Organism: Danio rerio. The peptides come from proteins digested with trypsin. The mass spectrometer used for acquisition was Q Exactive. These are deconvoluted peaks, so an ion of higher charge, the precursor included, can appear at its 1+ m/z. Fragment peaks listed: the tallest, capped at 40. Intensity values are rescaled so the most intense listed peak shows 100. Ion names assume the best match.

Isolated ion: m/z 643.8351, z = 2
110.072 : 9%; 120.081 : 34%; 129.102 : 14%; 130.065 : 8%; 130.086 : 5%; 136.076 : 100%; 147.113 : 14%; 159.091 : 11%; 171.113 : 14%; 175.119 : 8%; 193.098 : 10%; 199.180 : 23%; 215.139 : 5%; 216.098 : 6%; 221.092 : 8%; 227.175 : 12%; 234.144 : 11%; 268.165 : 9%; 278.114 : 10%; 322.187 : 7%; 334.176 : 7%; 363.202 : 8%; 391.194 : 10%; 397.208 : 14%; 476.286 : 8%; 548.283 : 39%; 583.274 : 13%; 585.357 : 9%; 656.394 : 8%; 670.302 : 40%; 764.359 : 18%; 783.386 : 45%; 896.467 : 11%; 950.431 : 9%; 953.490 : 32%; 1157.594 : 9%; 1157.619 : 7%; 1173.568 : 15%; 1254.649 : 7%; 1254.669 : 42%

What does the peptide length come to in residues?
It contains 12 residues.

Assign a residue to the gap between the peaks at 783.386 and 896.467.
The observed gap, 113.081, agrees with the residue mass of leucine or isoleucine (L/I), 113.084.

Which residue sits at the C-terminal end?
Lysine (K)

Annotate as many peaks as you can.
Y immonium = 136.076 | y7 = 783.386 | y6 = 670.302 | y9 = 953.490 | internal-LL-CO = 199.180 | y11 = 1173.568 | y1-H2O = 129.102 | y3 = 397.208 | y1 = 147.113 | b2 = 171.113 | y5 = 583.274 | internal-LL = 227.175 | y2 = 234.144 | y8 = 896.467 | internal-GYG = 278.114 | internal-GY-CO = 193.098 | b4 = 391.194 | a4 = 363.202 | internal-GY = 221.092 | b3 = 334.176 | y1-NH3 = 130.086

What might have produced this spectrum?
LGYGLLSGEYSK
P(correct): 0.99

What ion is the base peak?
The peak at m/z 136.076 is the ion Y immonium, which here means the immonium ion of tyrosine.

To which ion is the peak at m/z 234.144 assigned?
Assignment for m/z 234.144: y2, i.e. the last 2 residues (SK), charge 1+.

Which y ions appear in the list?
y1, y2, y3, y5, y6, y7, y8, y9 and y11.

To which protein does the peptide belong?
Ubiquitin carboxyl-terminal hydrolase (usp5, Q1MT86), residues 378 to 389.